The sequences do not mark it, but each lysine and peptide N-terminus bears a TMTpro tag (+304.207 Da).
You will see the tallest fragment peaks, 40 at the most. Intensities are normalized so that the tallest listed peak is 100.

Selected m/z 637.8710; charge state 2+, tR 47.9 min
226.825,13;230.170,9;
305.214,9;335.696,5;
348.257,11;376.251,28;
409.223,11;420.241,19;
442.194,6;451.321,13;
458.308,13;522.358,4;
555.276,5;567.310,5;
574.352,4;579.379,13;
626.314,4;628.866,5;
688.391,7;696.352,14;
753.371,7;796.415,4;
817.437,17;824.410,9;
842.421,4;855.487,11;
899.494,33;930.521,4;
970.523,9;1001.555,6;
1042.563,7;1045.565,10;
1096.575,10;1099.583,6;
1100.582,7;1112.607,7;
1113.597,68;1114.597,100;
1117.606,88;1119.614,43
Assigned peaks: y4 458.308, y8 899.494, b1 376.251, b3 574.352, b4 688.391, b5 817.437, b6 930.521, b7 1001.555, a1 348.257, precursor-H2O^2+ 628.866, intact tag 305.214
First choice: APTNELAVR [0.99]
Mods: only the fixed ones
Calculated mass: 1273.7315 Da
Error: -3.2 ppm
Share of listed intensity explained: 21%
Cleavages seen: 6 of 8
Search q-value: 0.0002
Neutral mass: 1273.727 Da
Order taken from the database: P2-T3, V8-R9

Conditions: Cleaved with trypsin. The instrument used was Orbitrap Fusion Lumos.